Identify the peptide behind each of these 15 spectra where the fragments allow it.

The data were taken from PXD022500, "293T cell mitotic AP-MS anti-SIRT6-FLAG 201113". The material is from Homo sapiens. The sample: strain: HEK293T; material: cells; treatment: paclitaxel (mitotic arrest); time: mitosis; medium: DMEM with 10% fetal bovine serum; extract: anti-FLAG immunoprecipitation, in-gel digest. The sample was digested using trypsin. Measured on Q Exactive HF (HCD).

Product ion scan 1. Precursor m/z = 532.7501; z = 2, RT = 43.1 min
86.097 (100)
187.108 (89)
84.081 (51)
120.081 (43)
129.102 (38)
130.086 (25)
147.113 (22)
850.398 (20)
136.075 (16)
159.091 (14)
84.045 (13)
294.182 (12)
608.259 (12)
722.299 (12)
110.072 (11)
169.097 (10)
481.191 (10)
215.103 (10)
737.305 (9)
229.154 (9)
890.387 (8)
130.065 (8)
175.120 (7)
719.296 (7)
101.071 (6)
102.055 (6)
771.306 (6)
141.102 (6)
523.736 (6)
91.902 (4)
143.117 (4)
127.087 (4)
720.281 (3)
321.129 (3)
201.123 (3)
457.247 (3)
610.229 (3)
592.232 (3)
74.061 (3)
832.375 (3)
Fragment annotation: y1 at 147.113; y2 at 294.182; y3 at 457.247; y5 at 737.305; y6 at 850.398; b2 at 215.103; b5 at 608.259; y1-H2O at 129.102; y1-NH3 at 130.086; y5-H2O at 719.296; y5-NH3 at 720.281; y6-H2O at 832.375; a2 at 187.108; immonium E-H2O at 84.045; immonium K-NH3 at 84.081; immonium L/I at 86.097; immonium E at 102.055; immonium F at 120.081; immonium Y at 136.075
First choice: DVIEEYFK, carrying a sodium ion in place of a proton (+21.982 Da) at an undetermined site
Estimated probability: 0.90
Other possibilities: none
Protein's organism: Homo sapiens
Measured neutral mass: 1063.486 Da

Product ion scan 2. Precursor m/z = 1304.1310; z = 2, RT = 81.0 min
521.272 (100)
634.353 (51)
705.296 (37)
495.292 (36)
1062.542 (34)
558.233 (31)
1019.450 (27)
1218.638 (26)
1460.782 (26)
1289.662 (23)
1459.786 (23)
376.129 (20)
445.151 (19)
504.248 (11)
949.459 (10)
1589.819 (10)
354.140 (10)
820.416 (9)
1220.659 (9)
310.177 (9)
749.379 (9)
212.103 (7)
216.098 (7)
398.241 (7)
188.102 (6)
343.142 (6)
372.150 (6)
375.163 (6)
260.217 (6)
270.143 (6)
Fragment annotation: y2 at 310.177; y4 at 521.272; y5 at 634.353; y6 at 749.379; y7 at 820.416; y8 at 949.459; y9 at 1062.542; y11 at 1218.638; y12 at 1289.662; y14 at 1459.786; b2 at 216.098; b3 at 376.129; b6 at 705.296; b9 at 1019.450; y4-NH3 at 504.248; b4-H2O at 445.151; b5-H2O at 558.233; a2 at 188.102; PN internal at 212.103; y14 iso1 at 1460.782
First choice: (cam)-SAC(cam)SLESNLEGLAGVLEADLPNYK
Estimated probability: 0.75
Other possibilities: something unlisted, probability 0.25
Measured neutral mass: 2606.247 Da

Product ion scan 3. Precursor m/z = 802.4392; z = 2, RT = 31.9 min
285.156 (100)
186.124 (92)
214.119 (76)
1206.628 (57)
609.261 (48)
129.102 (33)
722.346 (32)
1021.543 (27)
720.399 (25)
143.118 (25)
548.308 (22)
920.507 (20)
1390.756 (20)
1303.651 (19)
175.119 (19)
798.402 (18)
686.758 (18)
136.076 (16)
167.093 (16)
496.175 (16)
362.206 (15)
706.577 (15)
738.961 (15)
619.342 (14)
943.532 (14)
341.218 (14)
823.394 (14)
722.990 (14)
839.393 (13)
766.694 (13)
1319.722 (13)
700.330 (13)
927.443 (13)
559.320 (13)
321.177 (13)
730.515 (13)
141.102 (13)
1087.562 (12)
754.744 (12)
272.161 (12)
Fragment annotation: y3 at 362.206; y5 at 548.308; y6 at 619.342; y7 at 720.399; y9 at 920.507; y10 at 1021.543; y12 at 1206.628; y13 at 1319.722; y14 at 1390.756; b2 at 214.119; b3 at 285.156; y1-H2O at 129.102; a2 at 186.124; VAIG internal at 341.218
First choice: (cam)-GVAIGQTSLTASVTNK
Estimated probability: 0.70
Other possibilities: something unlisted, probability 0.30
Measured neutral mass: 1602.864 Da

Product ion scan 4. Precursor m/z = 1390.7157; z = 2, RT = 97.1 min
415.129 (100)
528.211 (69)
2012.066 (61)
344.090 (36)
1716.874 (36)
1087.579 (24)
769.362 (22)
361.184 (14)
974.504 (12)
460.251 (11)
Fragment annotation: y3 at 361.184; y4 at 460.251; y8 at 974.504; y9 at 1087.579; y14 at 1716.874; y17 at 2012.066; b3 at 344.090; b4 at 415.129; b5 at 528.211; b7 at 769.362
First choice: C(pyrocam)AEALQLPVVSQEWVIQC(cam)LIVGER
Estimated probability: 0.40
Other possibilities: something unlisted, probability 0.60
Measured neutral mass: 2779.417 Da

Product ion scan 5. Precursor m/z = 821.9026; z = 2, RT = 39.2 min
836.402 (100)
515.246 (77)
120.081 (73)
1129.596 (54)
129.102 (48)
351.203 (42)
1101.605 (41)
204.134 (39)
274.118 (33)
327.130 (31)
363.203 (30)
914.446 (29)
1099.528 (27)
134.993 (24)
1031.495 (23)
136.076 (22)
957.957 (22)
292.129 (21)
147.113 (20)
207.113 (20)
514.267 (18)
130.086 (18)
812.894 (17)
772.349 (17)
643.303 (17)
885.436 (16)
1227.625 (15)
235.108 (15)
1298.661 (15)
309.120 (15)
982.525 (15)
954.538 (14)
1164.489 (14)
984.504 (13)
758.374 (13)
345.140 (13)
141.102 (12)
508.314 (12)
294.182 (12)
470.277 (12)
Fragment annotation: y1 at 147.113; y2 at 294.182; y4 at 643.303; y5 at 772.349; y6 at 885.436; y7 at 984.504; y8 at 1099.528; y9 at 1227.625; y10 at 1298.661; b3 at 345.140; b7 at 758.374; y1-H2O at 129.102; y1-NH3 at 130.086; b3-H2O at 327.130; precursor-H2O++ at 812.894; immonium F at 120.081; immonium Y at 136.076
First choice: ESQAKDVIEE(cam)YFK
Estimated probability: 0.30
Other possibilities: something unlisted, probability 0.70
Measured neutral mass: 1641.791 Da

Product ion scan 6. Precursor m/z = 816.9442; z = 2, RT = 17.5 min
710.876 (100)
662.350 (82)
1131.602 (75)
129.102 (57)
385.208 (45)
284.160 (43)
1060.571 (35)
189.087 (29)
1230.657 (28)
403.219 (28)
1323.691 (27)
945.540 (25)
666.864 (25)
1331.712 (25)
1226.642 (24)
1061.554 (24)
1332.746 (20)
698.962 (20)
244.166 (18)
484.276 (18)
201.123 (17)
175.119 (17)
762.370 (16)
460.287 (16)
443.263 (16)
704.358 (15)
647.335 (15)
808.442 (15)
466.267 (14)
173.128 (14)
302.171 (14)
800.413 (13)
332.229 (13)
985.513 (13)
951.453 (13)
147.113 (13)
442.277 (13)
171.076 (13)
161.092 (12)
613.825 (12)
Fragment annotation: y1 at 147.113; y2 at 332.229; y3 at 460.287; y5 at 704.358; y7 at 945.540; y8 at 1060.571; y9 at 1131.602; y10 at 1230.657; y11 at 1331.712; b2 at 189.087; b3 at 302.171; b4 at 403.219; y1-H2O at 129.102; y3-H2O at 442.277; y3-NH3 at 443.263; y6-NH3 at 800.413; b2-H2O at 171.076; b3-H2O at 284.160; b4-H2O at 385.208; b5-H2O at 484.276; a2 at 161.092; precursor-NH3++ at 808.442; SL-CO internal at 173.128; SL internal at 201.123
First choice: TSLTVADKIEDQK(cam)K
Estimated probability: 0.75
Other possibilities: something unlisted, probability 0.25
Measured neutral mass: 1631.874 Da

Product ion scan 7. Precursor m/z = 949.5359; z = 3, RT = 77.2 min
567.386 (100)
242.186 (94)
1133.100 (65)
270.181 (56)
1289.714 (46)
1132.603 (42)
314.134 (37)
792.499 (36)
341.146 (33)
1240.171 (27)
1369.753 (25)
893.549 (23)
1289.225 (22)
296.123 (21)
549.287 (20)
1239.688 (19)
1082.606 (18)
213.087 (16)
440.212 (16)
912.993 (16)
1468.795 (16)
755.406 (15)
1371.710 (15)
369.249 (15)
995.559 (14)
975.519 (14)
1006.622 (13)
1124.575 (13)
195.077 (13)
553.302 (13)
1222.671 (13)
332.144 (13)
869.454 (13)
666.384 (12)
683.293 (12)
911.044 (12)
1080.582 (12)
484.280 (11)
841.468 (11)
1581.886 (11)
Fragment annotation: y5 at 567.386; y7 at 792.499; y8 at 893.549; y9 at 1006.622; y22++ at 1239.688; y23++ at 1289.225; b2 at 270.181; b3 at 369.249; b4 at 484.280; b5-H2O at 553.302; b6-H2O at 666.384; a2 at 242.186
First choice: (cam)-VLVDSLVEDDRTLQSLLTPQPPLLK
Estimated probability: 0.40
Other possibilities: something unlisted, probability 0.60
Measured neutral mass: 2845.586 Da

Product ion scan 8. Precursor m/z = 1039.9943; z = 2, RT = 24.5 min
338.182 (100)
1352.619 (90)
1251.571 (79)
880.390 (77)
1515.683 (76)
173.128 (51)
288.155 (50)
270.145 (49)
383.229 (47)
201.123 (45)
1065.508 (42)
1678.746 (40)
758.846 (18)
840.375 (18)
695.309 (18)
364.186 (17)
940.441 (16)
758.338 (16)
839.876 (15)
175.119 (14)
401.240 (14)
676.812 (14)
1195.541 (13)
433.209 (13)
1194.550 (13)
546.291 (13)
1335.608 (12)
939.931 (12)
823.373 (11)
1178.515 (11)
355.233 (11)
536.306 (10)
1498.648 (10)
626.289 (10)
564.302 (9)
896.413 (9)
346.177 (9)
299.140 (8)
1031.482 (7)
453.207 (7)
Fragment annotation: y1 at 175.119; y2 at 338.182; y3 at 453.207; y5 at 695.309; y6 at 823.373; y7 at 880.390; y8 at 1065.508; y9 at 1194.550; y10 at 1251.571; y10++ at 626.289; y11 at 1352.619; y11++ at 676.812; y12 at 1515.683; y12++ at 758.338; y13 at 1678.746; y13++ at 839.876; y14++ at 896.413; y15++ at 939.931; b2 at 201.123; b3 at 288.155; b4 at 401.240; b5 at 564.302; y12-NH3 at 1498.648; b3-H2O at 270.145; b4-H2O at 383.229; b5-H2O at 546.291; a2 at 173.128; a5 at 536.306; precursor-NH3++ at 1031.482; SLY-H2O internal at 346.177; SLY internal at 364.186; y12++ iso1 at 758.846; y13++ iso1 at 840.375; y15++ iso1 at 940.441
First choice: SISLYYTGEK(cam)GQNQDYR
Estimated probability: 0.90
Other possibilities: none
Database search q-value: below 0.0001
Protein's organism: Homo sapiens
Measured neutral mass: 2077.974 Da

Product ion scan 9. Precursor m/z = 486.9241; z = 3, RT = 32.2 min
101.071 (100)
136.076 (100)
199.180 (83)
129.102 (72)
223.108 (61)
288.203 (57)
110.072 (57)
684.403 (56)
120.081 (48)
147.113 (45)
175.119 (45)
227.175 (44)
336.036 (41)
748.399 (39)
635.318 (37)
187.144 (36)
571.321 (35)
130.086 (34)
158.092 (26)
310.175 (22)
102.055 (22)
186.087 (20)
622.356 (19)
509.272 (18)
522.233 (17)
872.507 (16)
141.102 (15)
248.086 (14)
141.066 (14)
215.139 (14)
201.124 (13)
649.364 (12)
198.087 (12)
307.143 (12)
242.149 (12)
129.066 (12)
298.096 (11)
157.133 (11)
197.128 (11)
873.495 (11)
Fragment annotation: y1 at 147.113; y2 at 310.175; y5 at 509.272; y6 at 622.356; y8 at 872.507; b1 at 129.066; b2 at 186.087; y1-H2O at 129.102; y1-NH3 at 130.086; a1 at 101.071; a2 at 158.092; GAL internal at 242.149; immonium H at 110.072; immonium Y at 136.076
First choice: (cam)-AGGALC(cam)HILGAAYK
Estimated probability: 0.45
Other possibilities: AGGALC(cam)H(cam)ILGAAYK, probability 0.10; something unlisted, probability 0.45
Measured neutral mass: 1457.750 Da

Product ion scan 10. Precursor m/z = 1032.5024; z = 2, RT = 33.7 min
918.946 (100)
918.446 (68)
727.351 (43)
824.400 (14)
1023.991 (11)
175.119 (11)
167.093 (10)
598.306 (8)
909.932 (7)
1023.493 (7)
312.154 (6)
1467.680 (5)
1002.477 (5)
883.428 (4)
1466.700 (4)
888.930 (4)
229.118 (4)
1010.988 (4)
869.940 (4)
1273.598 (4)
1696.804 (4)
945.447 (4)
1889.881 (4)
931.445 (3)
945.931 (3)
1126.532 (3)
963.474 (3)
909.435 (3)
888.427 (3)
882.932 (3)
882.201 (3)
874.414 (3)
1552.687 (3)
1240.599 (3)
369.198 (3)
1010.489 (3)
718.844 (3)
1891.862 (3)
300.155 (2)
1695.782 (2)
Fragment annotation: y1 at 175.119; y2 at 369.198; y4 at 598.306; y5 at 727.351; y6 at 824.400; y13++ at 882.932; y14++ at 918.446; b2 at 229.118; b3 at 300.155; b10 at 1240.599; b12 at 1466.700; b14 at 1695.782; b15 at 1889.881; b15++ at 945.447; y7-NH3 at 963.474; y8-NH3 at 1126.532; y9-NH3 at 1273.598; y10-NH3++ at 718.844; y13-NH3++ at 874.414; y14-H2O++ at 909.435; y14-NH3++ at 909.932; precursor-H2O++ at 1023.493; precursor-NH3++ at 1023.991; PVD internal at 312.154; y13++ iso1 at 883.428; y14++ iso1 at 918.946
First choice: LDAPVDYFYRPETQH(cam)R
Estimated probability: 0.40
Other possibilities: something unlisted, probability 0.60
Measured neutral mass: 2062.990 Da

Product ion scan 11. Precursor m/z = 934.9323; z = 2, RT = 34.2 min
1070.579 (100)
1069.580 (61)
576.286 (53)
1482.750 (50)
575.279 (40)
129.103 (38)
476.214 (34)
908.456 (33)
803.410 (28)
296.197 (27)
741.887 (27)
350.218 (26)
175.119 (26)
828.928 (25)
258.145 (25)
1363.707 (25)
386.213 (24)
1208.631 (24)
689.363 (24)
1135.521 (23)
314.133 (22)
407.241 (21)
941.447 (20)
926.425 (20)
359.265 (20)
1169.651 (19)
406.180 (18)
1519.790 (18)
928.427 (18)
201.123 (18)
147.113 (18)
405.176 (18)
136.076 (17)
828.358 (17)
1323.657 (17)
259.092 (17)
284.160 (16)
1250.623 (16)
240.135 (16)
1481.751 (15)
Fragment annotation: y1 at 147.113; y6 at 828.358; y7 at 941.447; y8 at 1135.521; b2 at 259.092; b7 at 928.427; y1-H2O at 129.103; y2-NH3 at 258.145; precursor-NH3++ at 926.425; immonium Y at 136.076
First choice: EELNFTH(cam)IC(cam)EYTQK
Estimated probability: 0.40
Other possibilities: something unlisted, probability 0.60
Measured neutral mass: 1867.850 Da

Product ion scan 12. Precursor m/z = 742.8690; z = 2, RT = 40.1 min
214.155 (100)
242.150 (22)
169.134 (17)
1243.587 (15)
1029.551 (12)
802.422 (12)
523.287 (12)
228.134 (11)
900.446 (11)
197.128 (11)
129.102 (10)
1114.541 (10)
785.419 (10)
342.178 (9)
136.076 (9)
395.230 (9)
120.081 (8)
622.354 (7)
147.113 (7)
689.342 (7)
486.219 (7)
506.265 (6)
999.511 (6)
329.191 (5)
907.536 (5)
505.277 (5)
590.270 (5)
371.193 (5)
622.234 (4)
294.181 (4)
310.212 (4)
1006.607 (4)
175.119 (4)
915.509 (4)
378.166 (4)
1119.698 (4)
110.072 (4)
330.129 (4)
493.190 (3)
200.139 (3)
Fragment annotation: y1 at 147.113; y2 at 294.181; y3 at 395.230; y4 at 523.287; y5 at 622.354; y6 at 785.419; y7 at 900.446; y8 at 999.511; y9 at 1114.541; y10 at 1243.587; b2 at 242.150; b3 at 371.193; b4 at 486.219; y1-H2O at 129.102; y4-H2O at 505.277; y4-NH3 at 506.265; a2 at 214.155; VQ-CO internal at 200.139; VQ internal at 228.134; DVD internal at 330.129; VDY internal at 378.166; DVDY internal at 493.190; immonium F at 120.081; immonium Y at 136.076
First choice: (cam)-ALEDVDYVQTFK
Estimated probability: 0.70
Other possibilities: something unlisted, probability 0.30
Measured neutral mass: 1483.723 Da

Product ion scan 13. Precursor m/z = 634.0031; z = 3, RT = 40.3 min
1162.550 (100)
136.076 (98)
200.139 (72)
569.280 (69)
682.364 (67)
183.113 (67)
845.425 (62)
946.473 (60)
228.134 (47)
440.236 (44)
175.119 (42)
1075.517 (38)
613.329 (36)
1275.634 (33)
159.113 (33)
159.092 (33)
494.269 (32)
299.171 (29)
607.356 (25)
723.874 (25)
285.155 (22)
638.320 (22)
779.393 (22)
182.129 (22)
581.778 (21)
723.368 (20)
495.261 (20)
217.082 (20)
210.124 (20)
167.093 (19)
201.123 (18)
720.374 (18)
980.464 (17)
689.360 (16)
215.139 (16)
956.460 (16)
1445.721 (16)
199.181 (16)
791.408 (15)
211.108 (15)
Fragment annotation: y1 at 175.119; y3 at 440.236; y4 at 569.280; y5 at 682.364; y6 at 845.425; y7 at 946.473; y8 at 1075.517; y9 at 1162.550; y9++ at 581.778; y10 at 1275.634; y10++ at 638.320; y12++ at 723.368; b2 at 228.134; b2-H2O at 210.124; b2-NH3 at 211.108; b5-H2O at 494.269; b5-NH3 at 495.261; b6-H2O at 607.356; a2 at 200.139; LS-H2O internal at 183.113; LS internal at 201.123; SE internal at 217.082; VQG internal at 285.155; QGL internal at 299.171; immonium Y at 136.076; y12++ iso1 at 723.874
First choice: QVVQGLLSETYLEAH(cam)R
Estimated probability: 0.70
Other possibilities: something unlisted, probability 0.30
Measured neutral mass: 1898.987 Da

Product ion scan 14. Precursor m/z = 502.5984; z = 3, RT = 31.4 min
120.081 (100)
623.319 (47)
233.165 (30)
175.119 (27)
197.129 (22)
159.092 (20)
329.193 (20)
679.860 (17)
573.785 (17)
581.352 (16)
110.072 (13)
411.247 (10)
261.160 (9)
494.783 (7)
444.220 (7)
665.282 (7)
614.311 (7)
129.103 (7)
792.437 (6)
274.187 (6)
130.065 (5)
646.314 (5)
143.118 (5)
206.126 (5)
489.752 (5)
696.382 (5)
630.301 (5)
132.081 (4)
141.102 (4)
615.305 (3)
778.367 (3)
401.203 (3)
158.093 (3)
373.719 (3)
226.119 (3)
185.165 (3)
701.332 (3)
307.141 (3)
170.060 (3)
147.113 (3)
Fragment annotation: y1 at 175.119; y2 at 274.187; y3 at 411.247; y3++ at 206.126; y5 at 581.352; y10++ at 573.785; y11++ at 623.319; y12++ at 679.860; b2 at 261.160; y1-NH3 at 158.093; y6-NH3 at 701.332; y11-H2O++ at 614.311; a2 at 233.165; immonium H at 110.072; immonium F at 120.081
First choice: FLVSQNVDGLHVR and a sodium ion in place of a proton (+21.982 Da), position not fixed by the fragments
Estimated probability: 0.90
Other possibilities: none
Protein's organism: Homo sapiens
Measured neutral mass: 1504.773 Da

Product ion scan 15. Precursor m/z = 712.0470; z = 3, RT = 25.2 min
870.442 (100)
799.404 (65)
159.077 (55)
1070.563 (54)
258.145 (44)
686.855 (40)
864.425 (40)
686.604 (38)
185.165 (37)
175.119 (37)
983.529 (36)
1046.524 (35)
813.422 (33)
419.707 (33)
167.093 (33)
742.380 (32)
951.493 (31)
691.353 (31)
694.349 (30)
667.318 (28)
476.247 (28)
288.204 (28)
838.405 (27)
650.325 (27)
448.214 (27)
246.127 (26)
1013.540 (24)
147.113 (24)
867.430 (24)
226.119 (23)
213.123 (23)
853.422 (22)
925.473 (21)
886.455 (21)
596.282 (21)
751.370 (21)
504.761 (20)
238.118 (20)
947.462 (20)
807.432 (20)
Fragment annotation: y1 at 147.113; y7 at 799.404; y8 at 870.442; y9 at 983.529; y10 at 1070.563; b2 at 159.077; b3 at 258.145; b8 at 838.405; b8++ at 419.707; b9 at 951.493; b9++ at 476.247; y8-NH3 at 853.422; b7-H2O at 691.353
First choice: SAVADKHELLSLASSNH(cam)LGK
Estimated probability: 0.35
Other possibilities: something unlisted, probability 0.65
Measured neutral mass: 2133.119 Da